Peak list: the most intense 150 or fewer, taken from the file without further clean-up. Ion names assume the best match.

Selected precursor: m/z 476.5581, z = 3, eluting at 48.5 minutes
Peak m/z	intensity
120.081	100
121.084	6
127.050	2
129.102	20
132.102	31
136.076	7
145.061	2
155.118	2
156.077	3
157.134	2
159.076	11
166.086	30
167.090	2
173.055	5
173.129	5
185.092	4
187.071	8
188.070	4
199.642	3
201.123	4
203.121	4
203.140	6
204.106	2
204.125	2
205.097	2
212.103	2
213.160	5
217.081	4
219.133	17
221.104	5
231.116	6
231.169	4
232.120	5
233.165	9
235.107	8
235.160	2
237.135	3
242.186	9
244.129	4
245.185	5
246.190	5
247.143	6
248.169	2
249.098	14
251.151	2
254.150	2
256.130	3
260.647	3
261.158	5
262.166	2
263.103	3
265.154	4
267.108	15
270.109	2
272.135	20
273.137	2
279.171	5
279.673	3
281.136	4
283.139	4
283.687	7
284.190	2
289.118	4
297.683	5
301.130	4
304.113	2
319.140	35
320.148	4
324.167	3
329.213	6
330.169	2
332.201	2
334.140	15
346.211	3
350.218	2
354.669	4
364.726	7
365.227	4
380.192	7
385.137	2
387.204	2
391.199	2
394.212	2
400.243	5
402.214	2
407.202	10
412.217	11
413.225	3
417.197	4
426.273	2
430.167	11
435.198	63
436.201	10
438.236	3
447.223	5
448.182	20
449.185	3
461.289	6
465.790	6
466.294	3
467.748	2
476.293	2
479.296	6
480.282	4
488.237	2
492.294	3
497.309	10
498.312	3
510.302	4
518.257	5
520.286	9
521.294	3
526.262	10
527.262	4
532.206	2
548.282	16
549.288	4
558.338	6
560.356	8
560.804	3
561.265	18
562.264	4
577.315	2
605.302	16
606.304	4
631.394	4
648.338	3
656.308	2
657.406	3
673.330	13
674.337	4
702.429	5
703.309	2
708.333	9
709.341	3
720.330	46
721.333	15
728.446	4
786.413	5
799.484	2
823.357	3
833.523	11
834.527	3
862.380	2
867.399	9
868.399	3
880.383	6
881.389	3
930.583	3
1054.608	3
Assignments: {"319.140": "y2 +HY", "448.182": "y3 +E", "561.265": "y4 +I", "281.136": "y4++", "708.333": "y5 +F", "354.669": "y5++", "823.357": "y6 +D", "880.383": "y7 +G", "272.135": "b2 +RD", "435.198": "b3 +Y", "548.282": "b4 +L", "605.302": "b5 +G", "720.330": "b6 +D", "867.399": "b7 +F", "301.130": "y2-H2O", "430.167": "y3-H2O", "703.309": "b6-NH3", "407.202": "a3", "520.286": "a4", "145.061": "int. GD-CO", "173.055": "int. GD", "233.165": "int. FI-CO", "235.107": "int. DF-CO", "249.098": "int. EH-H2O", "261.158": "int. FI", "263.103": "int. DF", "267.108": "int. EH", "380.192": "int. IEH", "527.262": "int. FIEH", "120.081": "immonium F", "136.076": "immonium Y", "121.084": "immonium F M+1", "273.137": "b2 M+1", "436.201": "b3 M+1", "449.185": "y3 M+1", "521.294": "a4 M+1", "549.288": "b4 M+1", "562.264": "y4 M+1", "606.304": "b5 M+1", "709.341": "y5 M+1", "721.333": "b6 M+1", "868.399": "b7 M+1", "881.389": "y7 M+1"}
Putative IDs:
#1 RDYLGDFIEHY, probability 0.99
Precursor error: +0.5 ppm | Species: Homo sapiens

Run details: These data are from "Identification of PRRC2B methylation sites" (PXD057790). Sample source (organism): Homo sapiens. Recorded for this sample: strain: HEK 293T; extract: chymotrypsin digest. The proteins were cleaved with chymotrypsin. How were the spectra acquired? On Q Exactive, using HCD.